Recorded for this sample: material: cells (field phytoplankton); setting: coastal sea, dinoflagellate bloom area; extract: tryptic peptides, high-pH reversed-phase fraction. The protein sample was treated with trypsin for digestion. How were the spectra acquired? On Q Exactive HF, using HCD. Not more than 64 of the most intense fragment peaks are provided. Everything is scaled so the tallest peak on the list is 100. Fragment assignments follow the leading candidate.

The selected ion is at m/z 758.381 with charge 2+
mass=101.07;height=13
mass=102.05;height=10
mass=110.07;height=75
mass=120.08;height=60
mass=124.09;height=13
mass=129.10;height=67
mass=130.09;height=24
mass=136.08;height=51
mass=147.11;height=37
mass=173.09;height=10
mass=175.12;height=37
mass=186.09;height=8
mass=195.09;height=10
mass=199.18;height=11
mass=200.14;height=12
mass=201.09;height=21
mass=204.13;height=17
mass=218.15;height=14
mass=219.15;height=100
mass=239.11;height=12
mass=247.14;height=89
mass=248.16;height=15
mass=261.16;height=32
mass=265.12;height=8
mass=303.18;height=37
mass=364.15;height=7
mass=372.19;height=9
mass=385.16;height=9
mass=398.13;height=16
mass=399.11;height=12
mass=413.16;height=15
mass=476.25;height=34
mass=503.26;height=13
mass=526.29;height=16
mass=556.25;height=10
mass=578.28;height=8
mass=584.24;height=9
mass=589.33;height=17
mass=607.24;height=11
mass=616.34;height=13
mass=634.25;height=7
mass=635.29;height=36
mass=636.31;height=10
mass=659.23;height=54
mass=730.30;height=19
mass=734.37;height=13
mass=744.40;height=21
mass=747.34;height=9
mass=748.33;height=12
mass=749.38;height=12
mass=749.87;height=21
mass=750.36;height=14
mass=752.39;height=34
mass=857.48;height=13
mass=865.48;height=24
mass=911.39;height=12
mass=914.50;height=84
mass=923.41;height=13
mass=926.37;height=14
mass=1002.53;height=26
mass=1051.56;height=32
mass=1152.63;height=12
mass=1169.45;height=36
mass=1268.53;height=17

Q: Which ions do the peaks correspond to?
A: y8 = 914.50; imm. H = 110.07; imm. Y = 136.08; y2 = 303.18; y1 = 175.12; y9 = 1051.56; parent-NH3 2+ = 749.87; y6 = 744.40; b2 = 201.09; y9 2+ = 526.29; y7 = 857.48; imm. Q = 101.07; y5 = 616.34; y4 = 503.26; parent-H2O 2+ = 749.38; a1 = 102.05; a2 = 173.09; b5-H2O = 584.24; b3 = 364.15

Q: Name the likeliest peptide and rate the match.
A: EAYTHGLQLAEQR - 99%

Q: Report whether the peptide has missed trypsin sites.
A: None present.